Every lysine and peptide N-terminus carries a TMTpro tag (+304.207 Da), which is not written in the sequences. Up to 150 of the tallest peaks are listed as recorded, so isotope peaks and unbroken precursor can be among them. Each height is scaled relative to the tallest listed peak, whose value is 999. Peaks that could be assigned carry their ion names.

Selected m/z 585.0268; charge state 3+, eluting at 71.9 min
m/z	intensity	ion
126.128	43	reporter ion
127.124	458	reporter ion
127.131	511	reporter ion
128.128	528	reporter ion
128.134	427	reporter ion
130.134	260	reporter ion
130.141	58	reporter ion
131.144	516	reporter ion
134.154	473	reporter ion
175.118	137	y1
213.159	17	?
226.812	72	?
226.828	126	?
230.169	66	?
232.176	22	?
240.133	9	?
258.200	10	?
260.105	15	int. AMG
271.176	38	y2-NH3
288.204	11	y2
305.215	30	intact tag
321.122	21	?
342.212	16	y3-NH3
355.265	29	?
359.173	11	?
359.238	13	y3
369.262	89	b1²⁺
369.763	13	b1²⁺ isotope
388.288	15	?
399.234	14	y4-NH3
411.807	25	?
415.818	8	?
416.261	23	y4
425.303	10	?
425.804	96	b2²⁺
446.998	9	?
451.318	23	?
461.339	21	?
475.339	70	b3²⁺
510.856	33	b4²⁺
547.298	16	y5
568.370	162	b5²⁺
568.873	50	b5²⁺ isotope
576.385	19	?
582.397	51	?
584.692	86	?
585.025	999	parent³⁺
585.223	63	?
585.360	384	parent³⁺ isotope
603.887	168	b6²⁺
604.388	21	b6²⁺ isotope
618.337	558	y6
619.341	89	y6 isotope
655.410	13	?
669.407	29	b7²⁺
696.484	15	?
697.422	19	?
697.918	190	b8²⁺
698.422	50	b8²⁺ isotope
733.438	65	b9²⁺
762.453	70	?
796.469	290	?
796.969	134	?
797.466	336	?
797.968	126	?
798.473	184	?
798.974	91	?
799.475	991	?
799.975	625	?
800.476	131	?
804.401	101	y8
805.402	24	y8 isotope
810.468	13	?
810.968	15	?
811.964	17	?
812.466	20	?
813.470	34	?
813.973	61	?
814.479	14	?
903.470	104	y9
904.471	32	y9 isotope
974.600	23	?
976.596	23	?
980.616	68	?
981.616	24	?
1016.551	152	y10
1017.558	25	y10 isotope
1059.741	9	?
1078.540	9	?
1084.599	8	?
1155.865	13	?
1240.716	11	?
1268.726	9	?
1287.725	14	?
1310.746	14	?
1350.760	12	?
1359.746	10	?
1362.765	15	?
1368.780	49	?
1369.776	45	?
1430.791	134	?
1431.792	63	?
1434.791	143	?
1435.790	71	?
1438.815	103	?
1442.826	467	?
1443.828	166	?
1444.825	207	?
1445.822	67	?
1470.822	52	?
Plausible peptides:
* KIVADAMGALR, probability 0.99
PTMs: only the fixed ones | Theoretical neutral mass: 1752.0577 Da | Mass error: +0.5 ppm | Intensity explained: 55% | Bond coverage: 10 of 10 | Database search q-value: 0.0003 | Order taken from the database: none

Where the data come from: Enzymatic digestion was performed using trypsin. Instrument for these spectra: Orbitrap Fusion Lumos.